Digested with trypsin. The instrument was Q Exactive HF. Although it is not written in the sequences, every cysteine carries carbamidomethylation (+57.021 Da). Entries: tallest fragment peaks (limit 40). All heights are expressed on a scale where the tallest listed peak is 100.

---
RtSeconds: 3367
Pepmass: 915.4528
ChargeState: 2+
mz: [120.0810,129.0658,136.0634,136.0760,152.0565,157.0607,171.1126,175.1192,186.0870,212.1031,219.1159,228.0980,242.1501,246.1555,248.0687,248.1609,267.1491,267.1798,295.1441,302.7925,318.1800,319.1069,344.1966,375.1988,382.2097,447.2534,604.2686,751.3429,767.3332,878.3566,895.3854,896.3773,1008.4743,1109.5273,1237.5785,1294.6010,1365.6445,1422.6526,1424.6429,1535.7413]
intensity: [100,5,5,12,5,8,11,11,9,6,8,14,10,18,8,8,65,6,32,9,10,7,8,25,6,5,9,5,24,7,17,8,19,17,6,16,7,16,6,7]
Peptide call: FFLGAGQTLQYNDEAR, probable, 90%
Mods: none; Chemical formula: C82H120N22O26; Calculated monoisotopic mass: 1828.8744 Da; Precursor error: +9.1 ppm; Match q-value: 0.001; From protein: Uncharacterized protein (FOB60_004631, A0A8X7NKM2); Residues: 51-66; Taxon: Candida parapsilosis; Neutral mass: 1828.891 Da; Residues whose order the peaks leave open: N12-D13
Explained peaks: {"120.0810": "Imm-F", "129.0658": "int(GA)", "136.0760": "Imm-Y", "171.1126": "int(LG)", "175.1192": "y1", "186.0870": "int(GQ)", "242.1501": "int(LQ)", "246.1555": "y2", "267.1491": "a2", "295.1441": "b2", "318.1800": "int(FLG)", "375.1988": "y3", "604.2686": "y5", "767.3332": "y6", "878.3566": "y7-NH3", "895.3854": "y7", "1008.4743": "y8", "1109.5273": "y9", "1237.5785": "y10", "1294.6010": "y11", "1365.6445": "y12", "1422.6526": "y13", "1535.7413": "y14"}